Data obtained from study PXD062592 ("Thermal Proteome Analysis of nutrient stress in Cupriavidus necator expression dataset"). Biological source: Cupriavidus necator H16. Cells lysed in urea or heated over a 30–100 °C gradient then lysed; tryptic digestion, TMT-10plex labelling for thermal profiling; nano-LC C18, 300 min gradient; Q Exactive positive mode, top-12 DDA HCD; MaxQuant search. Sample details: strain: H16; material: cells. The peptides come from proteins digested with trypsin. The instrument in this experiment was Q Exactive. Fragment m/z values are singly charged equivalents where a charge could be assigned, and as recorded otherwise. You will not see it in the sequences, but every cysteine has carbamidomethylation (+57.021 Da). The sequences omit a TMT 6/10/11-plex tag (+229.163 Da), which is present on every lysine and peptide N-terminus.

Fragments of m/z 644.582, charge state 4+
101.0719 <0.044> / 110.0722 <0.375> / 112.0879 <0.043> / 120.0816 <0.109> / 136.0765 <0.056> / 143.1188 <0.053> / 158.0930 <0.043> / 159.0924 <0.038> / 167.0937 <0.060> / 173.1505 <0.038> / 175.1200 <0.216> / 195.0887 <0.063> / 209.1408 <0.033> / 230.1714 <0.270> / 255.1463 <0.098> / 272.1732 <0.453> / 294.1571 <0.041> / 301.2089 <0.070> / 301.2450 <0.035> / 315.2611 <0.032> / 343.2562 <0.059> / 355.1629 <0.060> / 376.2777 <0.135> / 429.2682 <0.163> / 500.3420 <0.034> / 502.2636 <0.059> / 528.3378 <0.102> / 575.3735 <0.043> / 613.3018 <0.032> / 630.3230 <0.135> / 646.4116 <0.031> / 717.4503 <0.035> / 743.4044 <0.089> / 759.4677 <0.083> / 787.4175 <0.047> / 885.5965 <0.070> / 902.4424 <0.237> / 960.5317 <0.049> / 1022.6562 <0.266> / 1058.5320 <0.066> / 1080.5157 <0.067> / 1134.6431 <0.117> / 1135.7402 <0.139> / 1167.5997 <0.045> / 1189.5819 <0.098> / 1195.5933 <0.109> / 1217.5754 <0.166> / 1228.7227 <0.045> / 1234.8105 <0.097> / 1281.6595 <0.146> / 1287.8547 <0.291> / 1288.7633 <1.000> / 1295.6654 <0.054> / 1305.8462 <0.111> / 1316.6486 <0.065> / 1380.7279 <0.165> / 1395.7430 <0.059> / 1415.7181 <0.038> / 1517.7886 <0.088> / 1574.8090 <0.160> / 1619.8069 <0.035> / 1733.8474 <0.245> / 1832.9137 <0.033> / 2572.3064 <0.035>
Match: unidentified
Precursor neutral mass: 2574.299 Da